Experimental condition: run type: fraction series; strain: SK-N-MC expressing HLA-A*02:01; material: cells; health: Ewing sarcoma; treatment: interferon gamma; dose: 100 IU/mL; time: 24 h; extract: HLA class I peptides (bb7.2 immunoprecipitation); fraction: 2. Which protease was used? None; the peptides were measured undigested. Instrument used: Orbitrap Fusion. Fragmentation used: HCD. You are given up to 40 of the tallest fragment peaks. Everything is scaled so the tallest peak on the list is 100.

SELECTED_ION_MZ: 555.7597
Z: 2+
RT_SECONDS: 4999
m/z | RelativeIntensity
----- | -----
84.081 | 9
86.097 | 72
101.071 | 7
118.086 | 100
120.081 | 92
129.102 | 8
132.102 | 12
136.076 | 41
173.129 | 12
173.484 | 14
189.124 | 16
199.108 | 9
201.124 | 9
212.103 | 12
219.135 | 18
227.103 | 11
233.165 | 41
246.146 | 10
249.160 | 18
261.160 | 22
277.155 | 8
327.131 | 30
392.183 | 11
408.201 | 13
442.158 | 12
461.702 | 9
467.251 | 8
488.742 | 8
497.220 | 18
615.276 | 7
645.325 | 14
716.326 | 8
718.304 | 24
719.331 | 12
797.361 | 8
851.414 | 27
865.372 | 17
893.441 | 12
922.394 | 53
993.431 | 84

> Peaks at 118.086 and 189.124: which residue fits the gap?
Subtraction gives 71.038, which matches the residue mass of alanine (A) (71.037).

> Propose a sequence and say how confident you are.
YLDPNDFGAV [99%]

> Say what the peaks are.
118.086 y1+ | 120.081 F immonium | 993.431 b9+ | 86.097 L/I immonium | 922.394 b8+ | 136.076 Y immonium | 327.131 DPN internal | 718.304 b6+ | 249.160 a2+ | 865.372 b7+ | 189.124 y2+ | 212.103 PN internal | 442.158 DPND internal | 719.331 y7+ | 392.183 b3+ | 246.146 y3+ | 277.155 b2+
Probably mixed in: FIPEGTFTTV/2 at m/z 556.29, with 219.135 y2+ | 261.160 b2+ | 467.251 y4+ | 645.325 b6+ | 851.414 y8+ | 893.441 b8+